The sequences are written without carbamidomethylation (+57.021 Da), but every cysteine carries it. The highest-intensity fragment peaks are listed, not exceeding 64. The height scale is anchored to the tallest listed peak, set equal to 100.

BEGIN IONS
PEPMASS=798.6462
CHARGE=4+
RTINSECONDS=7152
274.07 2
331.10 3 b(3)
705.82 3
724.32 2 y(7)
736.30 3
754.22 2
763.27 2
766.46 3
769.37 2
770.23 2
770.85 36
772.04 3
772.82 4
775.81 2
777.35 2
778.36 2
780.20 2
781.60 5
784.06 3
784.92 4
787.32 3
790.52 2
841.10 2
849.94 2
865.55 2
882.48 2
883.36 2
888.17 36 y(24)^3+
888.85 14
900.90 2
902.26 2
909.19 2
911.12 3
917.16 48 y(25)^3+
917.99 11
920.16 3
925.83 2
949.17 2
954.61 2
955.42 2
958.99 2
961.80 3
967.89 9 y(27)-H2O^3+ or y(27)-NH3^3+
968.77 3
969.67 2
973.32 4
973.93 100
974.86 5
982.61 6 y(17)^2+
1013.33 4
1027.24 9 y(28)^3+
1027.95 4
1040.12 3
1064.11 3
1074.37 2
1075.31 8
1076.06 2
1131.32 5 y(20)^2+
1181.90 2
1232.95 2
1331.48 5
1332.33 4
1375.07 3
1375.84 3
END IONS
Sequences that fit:
  ICGLSPTTTLAIYFEVVNQHNAPIPQGGR + a calcium ion in place of two protons (+37.947 Da) (site open) - 40%

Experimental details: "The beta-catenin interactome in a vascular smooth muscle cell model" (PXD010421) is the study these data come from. Origin (species): Rattus norvegicus. Sample details: strain: A10 (ATCC CRL-1476); material: aortic vascular smooth muscle cells; medium: high glucose DMEM with 10% fetal bovine serum; treatment: rabbit serum control pull-down; extract: immunoprecipitate eluate. The protein sample was treated with trypsin for digestion. How were the spectra acquired? On LTQ Orbitrap Elite, using CID. The fragment scans are low resolution (about ±0.5 m/z).